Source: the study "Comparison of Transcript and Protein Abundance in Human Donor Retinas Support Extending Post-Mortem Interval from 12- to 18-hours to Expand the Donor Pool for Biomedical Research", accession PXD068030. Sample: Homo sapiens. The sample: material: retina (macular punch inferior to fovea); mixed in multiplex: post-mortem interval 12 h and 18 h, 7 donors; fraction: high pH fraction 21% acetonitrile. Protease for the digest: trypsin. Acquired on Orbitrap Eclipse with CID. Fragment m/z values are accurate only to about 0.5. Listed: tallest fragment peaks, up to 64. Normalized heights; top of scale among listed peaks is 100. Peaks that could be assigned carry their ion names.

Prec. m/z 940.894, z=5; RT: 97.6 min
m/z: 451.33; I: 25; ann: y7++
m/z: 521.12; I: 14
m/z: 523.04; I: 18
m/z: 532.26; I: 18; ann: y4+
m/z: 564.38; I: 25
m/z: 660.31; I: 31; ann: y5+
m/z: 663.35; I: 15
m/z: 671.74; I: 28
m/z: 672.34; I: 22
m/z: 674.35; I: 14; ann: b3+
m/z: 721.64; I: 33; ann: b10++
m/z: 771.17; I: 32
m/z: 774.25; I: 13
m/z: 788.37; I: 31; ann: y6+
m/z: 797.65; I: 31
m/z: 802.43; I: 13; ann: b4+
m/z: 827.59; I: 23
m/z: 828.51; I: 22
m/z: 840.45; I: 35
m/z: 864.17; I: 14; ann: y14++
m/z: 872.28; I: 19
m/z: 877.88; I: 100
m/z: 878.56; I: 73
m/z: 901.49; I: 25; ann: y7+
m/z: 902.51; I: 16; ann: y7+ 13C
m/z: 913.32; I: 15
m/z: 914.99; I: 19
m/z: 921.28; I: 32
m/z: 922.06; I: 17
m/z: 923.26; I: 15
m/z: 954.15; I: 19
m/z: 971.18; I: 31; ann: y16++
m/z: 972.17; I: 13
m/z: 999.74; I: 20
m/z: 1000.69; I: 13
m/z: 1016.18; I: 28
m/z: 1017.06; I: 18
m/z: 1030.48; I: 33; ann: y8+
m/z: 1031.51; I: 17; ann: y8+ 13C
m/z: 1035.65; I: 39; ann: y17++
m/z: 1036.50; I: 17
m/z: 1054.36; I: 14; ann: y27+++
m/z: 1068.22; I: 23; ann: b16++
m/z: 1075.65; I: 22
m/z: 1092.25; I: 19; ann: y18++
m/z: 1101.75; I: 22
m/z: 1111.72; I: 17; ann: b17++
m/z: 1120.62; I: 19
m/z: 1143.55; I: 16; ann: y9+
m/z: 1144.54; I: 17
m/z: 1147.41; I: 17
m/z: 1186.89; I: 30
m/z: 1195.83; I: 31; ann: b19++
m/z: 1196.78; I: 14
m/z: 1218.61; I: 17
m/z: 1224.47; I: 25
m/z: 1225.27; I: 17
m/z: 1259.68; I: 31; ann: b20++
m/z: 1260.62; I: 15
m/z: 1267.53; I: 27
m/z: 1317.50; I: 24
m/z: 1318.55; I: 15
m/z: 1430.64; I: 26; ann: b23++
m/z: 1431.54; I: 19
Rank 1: [+304.2071]-QIQQLEAQVVVLEQSHSPAQLEVDAQQQQLELQQEVER
Probability: 99%
Mods: a TMTpro tag on the N-terminus | Molecular formula: C195[13C]7H332N56[15N]2O70 | Theoretical neutral mass: 4699.4378 Da | Taxon: Homo sapiens | Residues whose order the peaks leave open: Q1-Q3, L5-V10, L12-H16, P18-A19, A25-Q29, E35-R38